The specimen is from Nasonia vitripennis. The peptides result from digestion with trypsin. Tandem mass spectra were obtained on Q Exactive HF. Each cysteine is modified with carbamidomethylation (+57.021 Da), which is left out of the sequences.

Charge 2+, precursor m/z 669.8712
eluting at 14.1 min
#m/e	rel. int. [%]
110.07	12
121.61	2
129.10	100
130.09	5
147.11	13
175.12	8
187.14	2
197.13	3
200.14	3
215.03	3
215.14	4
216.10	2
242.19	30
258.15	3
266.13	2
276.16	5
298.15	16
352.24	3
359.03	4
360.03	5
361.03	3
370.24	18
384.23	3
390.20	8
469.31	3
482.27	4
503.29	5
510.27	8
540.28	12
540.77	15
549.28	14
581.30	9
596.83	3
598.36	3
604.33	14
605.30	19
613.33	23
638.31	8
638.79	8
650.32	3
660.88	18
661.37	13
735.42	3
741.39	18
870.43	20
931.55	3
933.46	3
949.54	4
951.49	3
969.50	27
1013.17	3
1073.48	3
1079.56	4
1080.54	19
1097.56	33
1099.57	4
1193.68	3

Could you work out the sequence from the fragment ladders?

Precursor m/z 669.8712, charge 2+, neutral mass 1337.728 Da.

y ladder as read from the C-terminus, with water plus a proton (19.018) as the base:
y1 147.11: +128.09 = K
y2 276.16: +129.05 = E
y3 390.20: +114.04 = N
y4 503.29: +113.09 = L/I
y5 604.33: +101.04 = T
y6 741.39: +137.06 = H
y7 870.43: +129.04 = E
y8 969.50: +99.07 = V
y9 1097.56: +128.06 = Q
How far from the last y ion to MH+? 241.18 = a mass that would fit K + L/I

b series read N-terminus first; origin at a proton (1.007):
b2 242.19: +241.18 = a mass that would fit K + L/I
b3 370.24: +128.05 = Q
b4 469.31: +99.07 = V
b5 598.36: +129.05 = E
b6 735.42: +137.06 = H
b8 949.54: +214.12 = a mass that would fit L/I + T
From the final b ion to the whole peptide (MH+ minus water): 371.18 = an unresolved gap

Sequence with mass gaps: [241.18]QVEHTLNEK. Mass does not tell L from I, so L stands for either.

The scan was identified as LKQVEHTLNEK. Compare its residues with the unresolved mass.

- LK: calculated 241.179, observed 241.18
The peptide's calculated mass is 1337.730 Da.

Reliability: very high, 99%
Interpreted peaks: Imm-H (110.07) | y1-H2O+ (129.10) | y1-NH3+ (130.09) | y1+ (147.11) | internal TL-CO (187.14) | internal TL-H2O (197.13) | internal TL (215.14) | b2+ (242.19) | y2-H2O+ (258.15) | y2+ (276.16) | b3-H2O+ (352.24) | b3+ (370.24) | y3+ (390.20) | b4+ (469.31) | y4+ (503.29) | y9-H2O++ (540.28) | y9-NH3++ (540.77) | y9++ (549.28) | b10++ (596.83) | b5+ (598.36) | y5+ (604.33) | y10++ (613.33) | p-H2O++ (660.88) | p-NH3++ (661.37) | b6+ (735.42) | y6+ (741.39) | y7+ (870.43) | b8-H2O+ (931.55) | b8+ (949.54) | y8-H2O+ (951.49) | y8+ (969.50) | y9-H2O+ (1079.56) | y9-NH3+ (1080.54) | y9+ (1097.56)